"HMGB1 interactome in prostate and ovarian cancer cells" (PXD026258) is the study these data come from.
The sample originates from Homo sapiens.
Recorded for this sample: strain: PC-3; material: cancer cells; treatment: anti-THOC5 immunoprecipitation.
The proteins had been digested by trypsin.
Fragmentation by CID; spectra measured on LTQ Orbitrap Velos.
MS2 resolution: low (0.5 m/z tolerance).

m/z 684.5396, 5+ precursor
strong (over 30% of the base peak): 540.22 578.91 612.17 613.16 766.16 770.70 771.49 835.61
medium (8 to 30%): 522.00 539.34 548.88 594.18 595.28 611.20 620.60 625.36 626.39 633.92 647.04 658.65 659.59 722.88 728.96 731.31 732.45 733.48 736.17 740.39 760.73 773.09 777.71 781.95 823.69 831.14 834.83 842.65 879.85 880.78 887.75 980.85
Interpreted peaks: 625.36 is b6; 740.39 is y6; 823.69 is y15^2; 831.14 is b15^2; 879.85 is y16^2; 887.75 is b16^2; 980.85 is b18^2 or b27^3
Match: LGGLHFPKEQPQQTVIADHSLSASHMETTMK
Certainty: very likely
Could also be: nothing close
Modifications: none
Chemical formula: C148H236N42O47S2
Precursor mass error: -5.6 ppm
Cleavages seen: 4 of 30
Species: Homo sapiens